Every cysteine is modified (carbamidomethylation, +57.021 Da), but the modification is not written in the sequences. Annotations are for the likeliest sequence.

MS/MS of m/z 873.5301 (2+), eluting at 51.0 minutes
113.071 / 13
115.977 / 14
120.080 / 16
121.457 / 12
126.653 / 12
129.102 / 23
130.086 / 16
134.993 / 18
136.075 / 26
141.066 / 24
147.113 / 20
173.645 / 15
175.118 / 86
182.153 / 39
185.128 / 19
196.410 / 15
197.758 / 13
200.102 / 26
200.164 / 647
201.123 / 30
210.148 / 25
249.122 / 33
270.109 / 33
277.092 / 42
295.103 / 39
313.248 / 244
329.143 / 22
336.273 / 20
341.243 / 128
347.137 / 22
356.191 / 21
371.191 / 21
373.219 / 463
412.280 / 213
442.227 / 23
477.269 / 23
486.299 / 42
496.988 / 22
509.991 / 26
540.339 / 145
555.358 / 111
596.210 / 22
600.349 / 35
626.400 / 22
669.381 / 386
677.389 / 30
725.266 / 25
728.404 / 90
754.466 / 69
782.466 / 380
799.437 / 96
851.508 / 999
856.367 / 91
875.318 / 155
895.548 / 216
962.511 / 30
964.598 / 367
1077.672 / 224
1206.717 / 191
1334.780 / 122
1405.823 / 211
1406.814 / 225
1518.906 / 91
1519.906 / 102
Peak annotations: y(1) = 175.118; y(5) = 555.358; y(6) = 626.400; y(7) = 754.466; y(8) = 851.508; y(9) = 964.598; y(10) = 1077.672; y(11) = 1206.717; y(12) = 1334.780; y(13) = 1405.823; y(14) = 1518.906; b(6) = 669.381; b(7) = 782.466; b(8) = 895.548; internal-AL = 185.128; internal-AQ = 200.102; internal-QEI = 371.191; y(14) isotope = 1519.906
Possible peptides:
1) RALAQEILPQAPIAVR - strong, 90%
Calculated monoisotopic mass: 1745.0312 Da | Bond coverage: 11 of 15 | Protein: Enoyl-CoA hydratase domain-containing protein 2, mitochondrial (ECHDC2, Q86YB7) | Residues: 225-240 | Species: Homo sapiens

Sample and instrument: The sample derives from Homo sapiens. The fragments were produced by HCD.